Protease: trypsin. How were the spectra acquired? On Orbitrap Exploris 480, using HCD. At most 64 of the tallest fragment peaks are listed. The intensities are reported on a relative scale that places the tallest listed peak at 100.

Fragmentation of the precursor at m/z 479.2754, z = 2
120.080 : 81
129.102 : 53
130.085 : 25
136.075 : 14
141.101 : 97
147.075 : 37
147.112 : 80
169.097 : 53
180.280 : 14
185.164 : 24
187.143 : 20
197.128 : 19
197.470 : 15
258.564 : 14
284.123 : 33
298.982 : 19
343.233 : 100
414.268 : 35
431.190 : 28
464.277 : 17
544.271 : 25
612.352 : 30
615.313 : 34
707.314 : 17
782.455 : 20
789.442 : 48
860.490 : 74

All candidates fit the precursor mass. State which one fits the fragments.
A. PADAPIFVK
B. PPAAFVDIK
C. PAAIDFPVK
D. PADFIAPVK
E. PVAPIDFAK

Pick D, PADFIAPVK.

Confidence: very high
Labelled peaks: 147.112 = y1, 343.233 = y3, 414.268 = y4, 789.442 = y7, 860.490 = y8, 169.097 = b2, 284.123 = b3, 431.190 = b4, 544.271 = b5, 615.313 = b6, 129.102 = y1-H2O, 130.085 = y1-NH3, 141.101 = a2, 197.128 = int. PV, 120.080 = imm. F